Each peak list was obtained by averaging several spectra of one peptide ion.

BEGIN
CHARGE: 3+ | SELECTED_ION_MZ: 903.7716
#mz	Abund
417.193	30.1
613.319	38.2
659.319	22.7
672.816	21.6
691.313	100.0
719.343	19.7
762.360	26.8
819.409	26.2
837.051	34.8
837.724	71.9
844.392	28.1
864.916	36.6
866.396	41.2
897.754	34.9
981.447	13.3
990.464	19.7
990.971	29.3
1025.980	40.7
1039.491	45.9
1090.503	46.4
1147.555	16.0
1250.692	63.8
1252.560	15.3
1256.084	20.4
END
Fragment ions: y7 691.313, y21^2 1090.503, y10 1039.491, y20^2 1025.980, y17^2 864.916, prec-18^3 897.754, y24^3 837.051, b4 417.193, y19^2+i 990.971, b8 844.392, b15^2 762.360, y8 819.409, b6 659.319, y13^2 672.816, y19^2 990.464, b12 1252.560, b9 981.447
What it could be:
* LSSELEANHAAELASFGYKPSGSSEK (fairly high)
Modifications: none; Molecular formula: C117H181N31O43; Intensity explained: 68%; Backbone bonds with an ion: 13 of 25; Residues the ladder does not order: L1-S2, S3-E4, A10-E12, A14-S15, G17-Y18, P20-K26

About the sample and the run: Origin (species): Zea mays. Fragmentation was carried out by CID.